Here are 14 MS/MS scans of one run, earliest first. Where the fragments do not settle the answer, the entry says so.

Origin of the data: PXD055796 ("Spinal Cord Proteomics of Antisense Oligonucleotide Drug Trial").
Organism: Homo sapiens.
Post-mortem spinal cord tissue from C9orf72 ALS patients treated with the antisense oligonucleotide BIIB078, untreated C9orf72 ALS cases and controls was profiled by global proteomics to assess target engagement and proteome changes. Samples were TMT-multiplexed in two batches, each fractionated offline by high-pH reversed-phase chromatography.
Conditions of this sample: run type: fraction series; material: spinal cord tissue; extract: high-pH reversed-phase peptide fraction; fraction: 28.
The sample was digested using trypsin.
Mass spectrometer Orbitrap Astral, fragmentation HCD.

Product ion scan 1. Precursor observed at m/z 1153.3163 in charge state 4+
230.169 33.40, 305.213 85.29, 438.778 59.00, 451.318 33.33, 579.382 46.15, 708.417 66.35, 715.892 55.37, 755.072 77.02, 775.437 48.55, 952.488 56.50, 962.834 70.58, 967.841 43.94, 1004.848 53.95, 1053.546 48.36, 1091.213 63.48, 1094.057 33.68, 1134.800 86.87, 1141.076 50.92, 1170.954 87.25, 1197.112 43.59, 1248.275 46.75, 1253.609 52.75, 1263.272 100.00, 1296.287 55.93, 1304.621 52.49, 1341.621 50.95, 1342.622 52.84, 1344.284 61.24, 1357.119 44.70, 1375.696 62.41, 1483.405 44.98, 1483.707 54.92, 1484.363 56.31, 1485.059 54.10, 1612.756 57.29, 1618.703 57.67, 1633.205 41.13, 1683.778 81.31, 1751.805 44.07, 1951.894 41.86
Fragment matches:
- y1, 451.32
- y3, 579.38
- y4, 708.42
- y6, 952.49
- b19^3, 1004.85
- b27^3, 1344.28
- y18-18^2, 1357.12
- intact tag, 305.21
Proposed sequence: [TMTpro]-ATAPEVK[TMTpro]EEEGEK[TMTpro]EEEEGQEEEEEEDEGAK[TMTpro] selected as M+1 [uncertain]

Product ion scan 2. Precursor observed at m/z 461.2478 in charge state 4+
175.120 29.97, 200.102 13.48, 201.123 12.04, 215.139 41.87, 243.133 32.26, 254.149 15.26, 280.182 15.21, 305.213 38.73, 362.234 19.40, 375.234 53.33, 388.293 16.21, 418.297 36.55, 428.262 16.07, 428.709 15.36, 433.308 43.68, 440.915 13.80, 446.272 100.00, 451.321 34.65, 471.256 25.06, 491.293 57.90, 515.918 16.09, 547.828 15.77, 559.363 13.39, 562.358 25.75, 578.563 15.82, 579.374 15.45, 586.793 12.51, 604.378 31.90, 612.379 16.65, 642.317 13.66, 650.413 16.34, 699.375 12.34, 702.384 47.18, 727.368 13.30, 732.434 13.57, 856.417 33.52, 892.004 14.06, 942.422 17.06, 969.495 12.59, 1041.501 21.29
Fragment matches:
- y1, 175.12
- y3, 375.23
- y4, 446.27
- y5, 559.36
- y5^2, 280.18
- b2, 243.13
- b7, 856.42
- b7^2, 428.71
- b8, 969.50
- b11^2, 642.32
- y4-18, 428.26
- a2, 215.14
Proposed sequence: LEVERDNLAQDLATVR [probable]
Formula: C77H132N24O28
Mass error: -1.2 ppm

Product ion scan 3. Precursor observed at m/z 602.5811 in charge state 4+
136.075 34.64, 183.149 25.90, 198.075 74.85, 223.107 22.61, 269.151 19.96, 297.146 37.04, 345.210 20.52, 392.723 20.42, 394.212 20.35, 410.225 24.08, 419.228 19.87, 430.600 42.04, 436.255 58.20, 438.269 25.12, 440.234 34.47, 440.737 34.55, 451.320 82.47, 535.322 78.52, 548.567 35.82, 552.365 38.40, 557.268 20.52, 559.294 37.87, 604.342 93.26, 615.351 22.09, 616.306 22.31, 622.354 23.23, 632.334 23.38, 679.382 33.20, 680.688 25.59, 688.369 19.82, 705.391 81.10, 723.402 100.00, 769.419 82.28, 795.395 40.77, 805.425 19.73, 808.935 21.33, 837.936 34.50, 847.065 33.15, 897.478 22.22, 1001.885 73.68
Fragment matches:
- y1, 451.32
- y2, 552.37
- y4, 769.42
- y5, 897.48
- b1, 436.26
- b2, 535.32
- b3, 622.35
- b4, 723.40
- y5-18^2, 440.23
- b3-18, 604.34
- b4-18, 705.39
- internal-PIGGL, 438.27
- imm Y, 136.08
- y5-18^2 13C, 440.74
Proposed sequence: [TMTpro]-MVSTPIGGLSYVQGC[Carbamidomethyl]TK[TMTpro] selected as M+1 [secure]
Formula: C93[13C]14H178N22[15N]4O31S2

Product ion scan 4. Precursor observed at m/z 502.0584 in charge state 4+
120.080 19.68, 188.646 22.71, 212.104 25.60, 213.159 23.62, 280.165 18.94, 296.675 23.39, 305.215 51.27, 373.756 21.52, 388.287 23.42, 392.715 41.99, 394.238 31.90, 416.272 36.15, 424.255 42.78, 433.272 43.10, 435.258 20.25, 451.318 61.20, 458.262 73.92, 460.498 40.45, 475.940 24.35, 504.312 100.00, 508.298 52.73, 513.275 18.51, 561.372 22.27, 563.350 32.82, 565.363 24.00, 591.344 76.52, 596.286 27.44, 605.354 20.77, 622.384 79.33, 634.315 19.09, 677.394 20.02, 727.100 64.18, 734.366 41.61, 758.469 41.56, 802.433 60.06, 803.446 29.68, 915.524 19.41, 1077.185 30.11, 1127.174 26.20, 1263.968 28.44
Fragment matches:
- y1, 451.32
- y2, 565.36
- y3, 622.38
- b1, 433.27
- b2, 504.31
- b3, 591.34
- b5, 802.43
- b6, 915.52
- y3-17, 605.35
- a3, 563.35
- internal-PNIV, 424.26
- intact tag, 305.22
Proposed sequence: [TMTpro]-QASPNIVIALAGNK[TMTpro] selected as M+1 [secure]
Formula: C77[13C]14H156N20[15N]4O25

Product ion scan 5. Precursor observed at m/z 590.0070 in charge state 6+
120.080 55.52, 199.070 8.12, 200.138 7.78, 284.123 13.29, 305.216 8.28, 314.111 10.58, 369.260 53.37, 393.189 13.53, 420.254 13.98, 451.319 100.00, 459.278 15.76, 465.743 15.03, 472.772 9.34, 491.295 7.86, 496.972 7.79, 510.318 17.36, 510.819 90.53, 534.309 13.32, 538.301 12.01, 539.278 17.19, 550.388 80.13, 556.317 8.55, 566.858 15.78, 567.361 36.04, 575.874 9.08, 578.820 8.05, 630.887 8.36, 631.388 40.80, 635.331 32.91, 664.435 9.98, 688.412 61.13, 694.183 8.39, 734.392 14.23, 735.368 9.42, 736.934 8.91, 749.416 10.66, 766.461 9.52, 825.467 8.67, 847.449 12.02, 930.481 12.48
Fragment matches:
- y1, 451.32
- y2, 550.39
- y4, 766.46
- b1^2, 369.26
- b4^2, 510.82
- b5^2, 567.36
- b6^2, 631.39
- b7^2, 688.41
- internal-PAD, 284.12
- internal-PGTH, 393.19
- imm F, 120.08
- intact tag, 305.22
Proposed sequence: [TMTpro]-K[TMTpro]PADLQNLAPGTHPPFITFNSEVK[TMTpro] selected as M+1 [probable]
Formula: C144[13C]21H260N34[15N]6O44

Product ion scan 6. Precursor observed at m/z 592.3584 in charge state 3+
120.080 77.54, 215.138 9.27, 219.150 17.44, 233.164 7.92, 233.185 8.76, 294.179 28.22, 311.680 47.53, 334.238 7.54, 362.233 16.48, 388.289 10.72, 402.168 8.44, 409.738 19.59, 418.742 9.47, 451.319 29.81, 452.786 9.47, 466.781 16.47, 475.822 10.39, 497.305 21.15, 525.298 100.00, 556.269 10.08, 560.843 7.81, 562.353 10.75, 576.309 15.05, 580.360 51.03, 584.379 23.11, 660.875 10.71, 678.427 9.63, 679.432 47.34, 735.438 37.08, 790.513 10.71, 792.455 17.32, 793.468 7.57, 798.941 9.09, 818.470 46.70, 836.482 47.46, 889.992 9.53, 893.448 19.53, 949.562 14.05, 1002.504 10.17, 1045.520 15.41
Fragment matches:
- y1, 451.32
- y2, 580.36
- y3, 679.43
- b1, 362.23
- b2, 525.30
- b4, 735.44
- b5, 836.48
- b6, 949.56
- y2-18, 562.35
- b5-18, 818.47
- a1, 334.24
- a2, 497.31
- internal-IT, 215.14
- imm F, 120.08
Proposed sequence: [TMTpro]-GYPITLFVEK[TMTpro] [secure]
Formula: C73[13C]14H137N13[15N]4O21
Mass error: +0.4 ppm

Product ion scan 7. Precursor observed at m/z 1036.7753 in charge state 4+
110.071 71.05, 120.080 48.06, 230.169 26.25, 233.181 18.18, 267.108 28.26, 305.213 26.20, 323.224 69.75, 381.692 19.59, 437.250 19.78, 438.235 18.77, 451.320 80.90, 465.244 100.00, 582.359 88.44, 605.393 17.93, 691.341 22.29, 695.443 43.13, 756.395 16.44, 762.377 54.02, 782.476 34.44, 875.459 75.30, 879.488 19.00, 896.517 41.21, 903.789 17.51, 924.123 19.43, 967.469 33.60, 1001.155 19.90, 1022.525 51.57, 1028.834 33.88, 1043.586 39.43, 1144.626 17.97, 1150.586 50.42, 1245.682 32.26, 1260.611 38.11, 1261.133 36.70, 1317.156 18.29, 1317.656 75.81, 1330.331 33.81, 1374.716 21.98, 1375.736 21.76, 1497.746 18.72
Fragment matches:
- y1, 451.32
- y2, 582.36
- y3, 695.44
- y4, 782.48
- y5, 896.52
- y6, 1043.59
- y7, 1144.63
- y8, 1245.68
- y9, 1374.72
- y10^2, 756.40
- y5-17, 879.49
- imm H, 110.07
- imm F, 120.08
- intact tag, 305.21
Proposed sequence: [TMTpro]-FRC[Carbamidomethyl]PEALFQPSFLGMESC[Carbamidomethyl]GIHETTFNSIMK[TMTpro] selected as M+1 [probable]
Formula: C172[13C]14H286N42[15N]4O52S4

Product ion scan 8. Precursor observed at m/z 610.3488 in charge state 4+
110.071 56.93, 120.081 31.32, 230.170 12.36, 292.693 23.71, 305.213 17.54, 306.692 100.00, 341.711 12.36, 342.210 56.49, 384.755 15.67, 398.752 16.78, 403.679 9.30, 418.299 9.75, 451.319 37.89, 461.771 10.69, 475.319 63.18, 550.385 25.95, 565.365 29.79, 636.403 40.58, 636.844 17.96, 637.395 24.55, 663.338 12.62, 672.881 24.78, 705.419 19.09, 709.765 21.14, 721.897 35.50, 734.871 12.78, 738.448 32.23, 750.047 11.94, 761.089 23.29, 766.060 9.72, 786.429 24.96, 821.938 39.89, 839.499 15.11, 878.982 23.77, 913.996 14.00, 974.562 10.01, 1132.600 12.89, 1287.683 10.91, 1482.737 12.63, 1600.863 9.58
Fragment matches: no assignments
Proposed sequence: no confident match

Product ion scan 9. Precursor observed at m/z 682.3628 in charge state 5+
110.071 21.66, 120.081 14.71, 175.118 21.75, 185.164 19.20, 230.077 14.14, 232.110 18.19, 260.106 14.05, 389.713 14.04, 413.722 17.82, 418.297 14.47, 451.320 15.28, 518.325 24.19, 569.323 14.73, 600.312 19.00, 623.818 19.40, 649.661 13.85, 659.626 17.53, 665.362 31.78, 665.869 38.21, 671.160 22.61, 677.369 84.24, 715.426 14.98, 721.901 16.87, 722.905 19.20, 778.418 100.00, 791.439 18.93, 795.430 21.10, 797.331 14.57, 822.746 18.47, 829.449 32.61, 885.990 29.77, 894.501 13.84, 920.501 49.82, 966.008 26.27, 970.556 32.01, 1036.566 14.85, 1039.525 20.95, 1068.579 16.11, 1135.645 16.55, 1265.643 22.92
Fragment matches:
- y1, 175.12
- y6, 677.37
- y7, 778.42
- y7^2, 389.71
- y20^2, 1039.53
- b3, 518.33
- b5, 795.43
- b8, 1135.65
- b10^2, 665.36
- b11^2, 721.90
- b13^2, 829.45
- b14^2, 885.99
- b15^2, 966.01
- internal-GGD, 230.08
- internal-C[Carbamidomethyl]V-28, 232.11
- internal-C[Carbamidomethyl]V, 260.11
- imm H, 110.07
- imm F, 120.08
- b10^2 13C, 665.87
Proposed sequence: [TMTpro]-AAAYNLVQHGITNLC[Carbamidomethyl]VIGGDGSLTGANIFR selected as M+1 [probable]
Formula: C143[13C]7H241N41[15N]2O45S

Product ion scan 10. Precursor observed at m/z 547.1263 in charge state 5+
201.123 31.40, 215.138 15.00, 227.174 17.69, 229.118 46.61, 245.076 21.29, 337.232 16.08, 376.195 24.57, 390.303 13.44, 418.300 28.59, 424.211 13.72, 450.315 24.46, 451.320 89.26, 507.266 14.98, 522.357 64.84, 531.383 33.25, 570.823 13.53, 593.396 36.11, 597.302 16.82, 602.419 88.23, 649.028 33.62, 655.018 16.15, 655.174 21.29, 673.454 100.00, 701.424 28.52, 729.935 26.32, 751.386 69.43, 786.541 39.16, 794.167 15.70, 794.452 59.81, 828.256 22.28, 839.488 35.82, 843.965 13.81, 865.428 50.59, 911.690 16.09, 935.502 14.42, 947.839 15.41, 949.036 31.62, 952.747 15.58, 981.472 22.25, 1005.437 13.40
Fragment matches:
- y1, 451.32
- y2, 522.36
- y3, 593.40
- y11^2, 701.42
- y12^2, 729.94
- y13^2, 794.45
- y16^3, 649.03
- b1, 418.30
- b2, 531.38
- b3, 602.42
- b4, 673.45
- b5, 786.54
- b14^2, 843.97
- b16^2, 949.04
- a1, 390.30
- internal-LL, 227.17
- internal-ED, 245.08
Proposed sequence: [TMTpro]-LLAALLEDEGGSGRPLLQAAK[TMTpro] selected as M+1 [secure]
Formula: C109[13C]14H210N28[15N]4O36

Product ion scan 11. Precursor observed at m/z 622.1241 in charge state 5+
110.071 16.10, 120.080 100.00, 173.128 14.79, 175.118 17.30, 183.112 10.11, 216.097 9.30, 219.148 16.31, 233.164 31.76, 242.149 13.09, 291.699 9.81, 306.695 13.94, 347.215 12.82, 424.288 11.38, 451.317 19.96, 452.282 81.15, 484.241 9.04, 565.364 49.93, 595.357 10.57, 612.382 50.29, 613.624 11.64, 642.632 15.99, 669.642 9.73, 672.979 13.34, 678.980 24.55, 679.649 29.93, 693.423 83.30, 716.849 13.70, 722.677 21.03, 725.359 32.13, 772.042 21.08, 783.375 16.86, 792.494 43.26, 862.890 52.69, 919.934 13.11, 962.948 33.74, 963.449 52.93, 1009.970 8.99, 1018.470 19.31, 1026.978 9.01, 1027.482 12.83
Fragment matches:
- y1, 175.12
- y5, 612.38
- y5^2, 306.70
- y12^2, 725.36
- y14^2, 862.89
- y16^2, 962.95
- y17^2, 1026.98
- y18^3, 722.68
- b1, 452.28
- b2, 565.36
- b3, 693.42
- b4, 792.49
- y5-17, 595.36
- y12-17^2, 716.85
- y17-17^2, 1018.47
- a1, 424.29
- internal-QS, 216.10
- internal-IQ, 242.15
- imm H, 110.07
- imm F, 120.08
- y16^2 13C, 963.45
- y17^2 13C, 1027.48
Proposed sequence: [TMTpro]-FIQVFLQSIC[Carbamidomethyl]DGERDENHPNLIR selected as M+2 [secure]
Formula: C130[13C]7H215N37[15N]2O41S

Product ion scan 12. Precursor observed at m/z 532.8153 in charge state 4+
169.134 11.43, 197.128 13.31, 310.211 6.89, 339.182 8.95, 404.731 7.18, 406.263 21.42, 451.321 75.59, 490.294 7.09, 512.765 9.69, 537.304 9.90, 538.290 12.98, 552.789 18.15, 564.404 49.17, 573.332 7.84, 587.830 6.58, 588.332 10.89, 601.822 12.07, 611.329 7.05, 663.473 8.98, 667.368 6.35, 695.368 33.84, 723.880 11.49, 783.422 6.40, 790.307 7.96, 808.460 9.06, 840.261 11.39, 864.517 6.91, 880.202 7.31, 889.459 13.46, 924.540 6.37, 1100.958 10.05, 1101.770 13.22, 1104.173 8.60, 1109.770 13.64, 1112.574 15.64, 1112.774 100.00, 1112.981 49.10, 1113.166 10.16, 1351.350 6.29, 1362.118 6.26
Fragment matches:
- y1, 451.32
- y2, 564.40
- y3, 663.47
- b1, 406.26
- b2, 537.30
- b4, 695.37
- b5, 808.46
- internal-PVL, 310.21
Proposed sequence: [TMTpro]-TMTGLDTPVLMVIK[TMTpro] selected as M+1 [secure]
Formula: C83[13C]14H169N17[15N]4O26S2

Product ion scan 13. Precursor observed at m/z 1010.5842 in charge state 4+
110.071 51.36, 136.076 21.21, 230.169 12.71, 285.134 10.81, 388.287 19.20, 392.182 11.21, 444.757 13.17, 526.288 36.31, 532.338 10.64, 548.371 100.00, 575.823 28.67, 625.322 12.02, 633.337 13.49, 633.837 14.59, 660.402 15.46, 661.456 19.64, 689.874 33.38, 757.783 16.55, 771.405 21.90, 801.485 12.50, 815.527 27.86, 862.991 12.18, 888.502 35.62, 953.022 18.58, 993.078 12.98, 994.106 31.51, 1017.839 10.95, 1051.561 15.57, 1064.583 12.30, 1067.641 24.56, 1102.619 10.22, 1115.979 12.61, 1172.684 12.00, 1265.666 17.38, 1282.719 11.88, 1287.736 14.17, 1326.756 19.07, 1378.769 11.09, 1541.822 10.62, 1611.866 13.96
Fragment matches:
- y2, 548.37
- y3, 661.46
- y8, 1172.68
- y13^2, 994.11
- y14^2, 1067.64
- y15^3, 757.78
- b2, 532.34
- b3, 660.40
- b5, 888.50
- b6, 1051.56
- b8, 1265.67
- b9, 1378.77
- b10, 1541.82
- b13^2, 953.02
- internal-HF, 285.13
- internal-LDY, 392.18
- internal-PGEEVI, 625.32
- internal-PVSVK[TMTpro], 815.53
- imm H, 110.07
- imm Y, 136.08
Proposed sequence: [TMTpro]-NLQLDYVDLYLIHFPVSVK[TMTpro]PGEEVIPK[TMTpro] selected as M+1 [secure]
Formula: C172[13C]21H304N36[15N]6O50

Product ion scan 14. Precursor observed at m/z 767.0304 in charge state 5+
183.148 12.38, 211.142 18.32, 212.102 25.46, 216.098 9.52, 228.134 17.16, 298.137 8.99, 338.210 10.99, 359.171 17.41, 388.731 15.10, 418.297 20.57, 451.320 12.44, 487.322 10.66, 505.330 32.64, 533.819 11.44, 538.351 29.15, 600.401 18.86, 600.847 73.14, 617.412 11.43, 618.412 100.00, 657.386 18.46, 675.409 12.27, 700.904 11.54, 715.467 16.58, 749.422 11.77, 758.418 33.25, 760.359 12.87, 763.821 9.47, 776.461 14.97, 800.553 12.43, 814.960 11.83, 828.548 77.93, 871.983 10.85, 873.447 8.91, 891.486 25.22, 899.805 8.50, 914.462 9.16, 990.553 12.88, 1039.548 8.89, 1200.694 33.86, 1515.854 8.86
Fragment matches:
- y1, 451.32
- y2, 538.35
- y3, 675.41
- y3^2, 338.21
- y4, 776.46
- y4^2, 388.73
- y5, 891.49
- y6, 990.55
- y8, 1200.69
- y8^2, 600.85
- y9^2, 657.39
- y10^2, 700.90
- y11^2, 758.42
- y12^2, 814.96
- y13^2, 871.98
- b1, 418.30
- b2, 505.33
- b3, 618.41
- b4, 715.47
- b5, 828.55
- y11-18^2, 749.42
- b2-18, 487.32
- b3-18, 600.40
- a5, 800.55
- internal-LP-28, 183.15
- internal-LP, 211.14
- internal-PN, 212.10
- internal-TN, 216.10
- internal-NL, 228.13
- internal-PNF, 359.17
Proposed sequence: [TMTpro]-ISLPLPNFSSLN[Deamidated]LRETNLDSLPLVDTHSK[TMTpro] selected as M+1 [uncertain]; [TMTpro]-ISLPLPN[Deamidated]FSSLNLRETNLDSLPLVDTHSK[TMTpro] selected as M+1 [outside chance]; [TMTpro]-ISLPLPNFSSLNLRETN[Deamidated]LDSLPLVDTHSK[TMTpro] selected as M+1 [outside chance]